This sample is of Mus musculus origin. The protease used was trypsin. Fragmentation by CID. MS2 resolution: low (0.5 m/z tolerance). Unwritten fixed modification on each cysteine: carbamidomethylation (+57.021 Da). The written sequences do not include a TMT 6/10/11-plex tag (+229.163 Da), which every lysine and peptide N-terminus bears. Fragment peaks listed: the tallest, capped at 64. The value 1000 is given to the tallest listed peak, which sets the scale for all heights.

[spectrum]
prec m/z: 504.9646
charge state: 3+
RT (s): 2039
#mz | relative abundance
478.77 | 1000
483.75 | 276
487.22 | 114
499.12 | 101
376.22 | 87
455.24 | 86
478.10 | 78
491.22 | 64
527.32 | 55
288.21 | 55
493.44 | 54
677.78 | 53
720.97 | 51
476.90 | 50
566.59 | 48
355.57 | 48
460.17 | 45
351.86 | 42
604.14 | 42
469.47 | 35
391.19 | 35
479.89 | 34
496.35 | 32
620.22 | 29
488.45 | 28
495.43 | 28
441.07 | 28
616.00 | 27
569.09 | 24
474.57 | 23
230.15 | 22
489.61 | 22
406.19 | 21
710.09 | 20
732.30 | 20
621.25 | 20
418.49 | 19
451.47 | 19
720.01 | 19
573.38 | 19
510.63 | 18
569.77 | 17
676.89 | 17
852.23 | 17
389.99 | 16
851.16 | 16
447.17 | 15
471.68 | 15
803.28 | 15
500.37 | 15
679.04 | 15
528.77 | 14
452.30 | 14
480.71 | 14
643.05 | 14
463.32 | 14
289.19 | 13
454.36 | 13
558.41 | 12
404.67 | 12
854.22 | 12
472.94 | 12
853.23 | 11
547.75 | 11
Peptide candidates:
  TELHAQLDK (confident, 99%)
Modified residues: only the fixed ones
From protein: Nesprin-1 (Syne1, Q6ZWR6)
Precursor neutral mass: 1511.872 Da
Order not shown by the fragments: T1-E2, L3-H4
Marked peaks: 376.22 (y1); 491.22 (y2); 527.32 (y7++); 460.17 (b2); 355.57 (b4++); 391.19 (b5++); 455.24 (b6++); 499.12 (precursor-H2O+++)